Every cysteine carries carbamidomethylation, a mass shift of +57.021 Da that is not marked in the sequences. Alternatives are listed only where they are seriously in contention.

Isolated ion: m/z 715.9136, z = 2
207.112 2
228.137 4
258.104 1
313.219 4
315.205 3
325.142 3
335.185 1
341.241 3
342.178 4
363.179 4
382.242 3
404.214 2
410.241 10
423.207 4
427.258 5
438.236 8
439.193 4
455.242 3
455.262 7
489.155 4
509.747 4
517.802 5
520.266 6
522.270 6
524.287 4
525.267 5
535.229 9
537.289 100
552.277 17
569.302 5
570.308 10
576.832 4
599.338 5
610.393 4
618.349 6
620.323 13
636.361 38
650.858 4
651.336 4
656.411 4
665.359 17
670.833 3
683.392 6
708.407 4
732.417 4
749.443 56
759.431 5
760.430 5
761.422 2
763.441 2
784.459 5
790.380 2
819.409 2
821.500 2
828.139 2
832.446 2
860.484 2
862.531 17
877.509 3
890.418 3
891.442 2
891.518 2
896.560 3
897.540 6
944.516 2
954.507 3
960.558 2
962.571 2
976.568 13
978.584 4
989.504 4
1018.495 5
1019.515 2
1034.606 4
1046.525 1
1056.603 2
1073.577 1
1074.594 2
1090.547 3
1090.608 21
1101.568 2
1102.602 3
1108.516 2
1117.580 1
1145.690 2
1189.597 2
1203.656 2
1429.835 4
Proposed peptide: LGGINNILVPHQR
Probability: 99%
Alternative assignments: none close
Modifications: none
Elemental formula: C63H107N21O17
Calculated mass: 1429.8154 Da
Precursor mass error: -1.9 ppm
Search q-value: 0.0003
Neutral mass: 1429.813 Da
Order taken from the database: L1-G3, P10-R13
Marked peaks: [(228.137, "b3"), (342.178, "int. INN"), (363.179, "int. PHQ"), (423.207, "y3-17"), (438.236, "b5-17"), (455.262, "b5"), (520.266, "y4-17"), (537.289, "y4"), (552.277, "b6-17"), (569.302, "b6"), (636.361, "y5"), (650.858, "y12-17(2+)"), (665.359, "b7-17"), (732.417, "y6-17"), (749.443, "y6"), (862.531, "y7"), (877.509, "b9-17"), (976.568, "y8"), (1073.577, "y9-17"), (1090.608, "y9")]

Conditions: Source species: Homo sapiens. Proteins were proteolysed with trypsin. Note that the instrument was timsTOF Pro. Fragments with a clear isotope pattern were recalculated as singly charged ions.